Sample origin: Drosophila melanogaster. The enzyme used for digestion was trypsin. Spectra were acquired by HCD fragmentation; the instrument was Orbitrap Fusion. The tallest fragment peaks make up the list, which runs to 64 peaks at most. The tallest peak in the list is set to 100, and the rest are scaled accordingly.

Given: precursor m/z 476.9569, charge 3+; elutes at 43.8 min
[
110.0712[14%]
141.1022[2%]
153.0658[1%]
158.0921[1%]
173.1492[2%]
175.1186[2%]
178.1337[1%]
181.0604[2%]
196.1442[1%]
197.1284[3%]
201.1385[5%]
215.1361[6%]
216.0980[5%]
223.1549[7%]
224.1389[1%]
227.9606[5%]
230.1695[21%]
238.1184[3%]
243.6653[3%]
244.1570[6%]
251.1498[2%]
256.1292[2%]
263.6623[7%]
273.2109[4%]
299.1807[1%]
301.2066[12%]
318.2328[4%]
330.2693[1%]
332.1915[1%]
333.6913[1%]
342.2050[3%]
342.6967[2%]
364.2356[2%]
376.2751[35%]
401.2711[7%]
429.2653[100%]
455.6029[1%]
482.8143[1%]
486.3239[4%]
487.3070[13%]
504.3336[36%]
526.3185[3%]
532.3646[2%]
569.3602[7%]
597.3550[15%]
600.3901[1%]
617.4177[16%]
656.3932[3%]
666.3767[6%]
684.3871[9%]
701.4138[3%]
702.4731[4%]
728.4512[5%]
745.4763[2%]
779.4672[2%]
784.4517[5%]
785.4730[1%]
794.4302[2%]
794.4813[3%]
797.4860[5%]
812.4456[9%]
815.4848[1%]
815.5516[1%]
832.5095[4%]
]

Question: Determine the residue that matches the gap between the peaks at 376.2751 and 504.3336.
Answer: The gap equals 128.0585 and corresponds to glutamine (Q), which has a residue mass of 128.0586.

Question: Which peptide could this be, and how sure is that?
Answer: [TMT6plex]-AQPASQLQK[TMT6plex]
Confidence in the match: 99%

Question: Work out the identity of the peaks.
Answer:
  376.2751 y1
  504.3336 y2
  617.4177 y3
  745.4763 y4
  832.5095 y5
  301.2066 b1
  429.2653 b2
  526.3185 b3
  597.3550 b4
  684.3871 b5
  812.4456 b6
  486.3239 y2-H2O
  487.3070 y2-NH3
  244.1570 y2-NH3(2+)
  600.3901 y3-NH3
  728.4512 y4-NH3
  815.4848 y5-NH3
  666.3767 b5-H2O
  794.4302 b6-H2O
  273.2109 a1
  401.2711 a2
  569.3602 a4
  656.3932 a5
  784.4517 a6
  216.0980 int SQ
  238.1184 int PAS-H2O
  256.1292 int PAS
  230.1695 tag ion

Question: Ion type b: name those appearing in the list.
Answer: b1, b2, b3, b4, b5 and b6.